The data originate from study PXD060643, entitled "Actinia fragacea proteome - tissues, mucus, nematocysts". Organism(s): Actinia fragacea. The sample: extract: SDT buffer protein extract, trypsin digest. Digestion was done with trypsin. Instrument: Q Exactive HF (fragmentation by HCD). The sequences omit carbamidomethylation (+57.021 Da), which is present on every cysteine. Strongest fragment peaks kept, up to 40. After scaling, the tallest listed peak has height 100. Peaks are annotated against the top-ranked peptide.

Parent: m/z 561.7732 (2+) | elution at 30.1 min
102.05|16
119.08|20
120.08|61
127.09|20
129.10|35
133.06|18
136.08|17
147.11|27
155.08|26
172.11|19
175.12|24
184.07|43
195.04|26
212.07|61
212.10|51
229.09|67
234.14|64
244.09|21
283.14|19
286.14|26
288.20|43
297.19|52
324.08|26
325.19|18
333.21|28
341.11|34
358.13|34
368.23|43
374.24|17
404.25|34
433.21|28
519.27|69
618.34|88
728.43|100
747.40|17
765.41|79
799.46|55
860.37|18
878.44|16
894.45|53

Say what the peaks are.
147.11 y1, 234.14 y2, 333.21 y3, 404.25 y4, 519.27 y5, 618.34 y6, 765.41 y7, 894.45 y8, 229.09 b2, 358.13 b3, 129.10 y1-H2O, 747.40 y7-H2O, 212.07 b2-NH3, 341.11 b3-NH3, 244.09 int. NE, 286.14 int. VDA, 433.21 int. FVDA, 102.05 immonium E, 120.08 immonium F

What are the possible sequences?
1. NNEFVDAVSK: 0.99

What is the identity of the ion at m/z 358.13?
m/z 358.13 corresponds to b3, i.e. the first 3 residues (NNE), charge 1+.

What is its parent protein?
Retinal dehydrogenase 1-like (LOC116289168, A0A6P8HH62, Actinia tenebrosa), residues 14 to 23.

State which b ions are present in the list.
b2 and b3.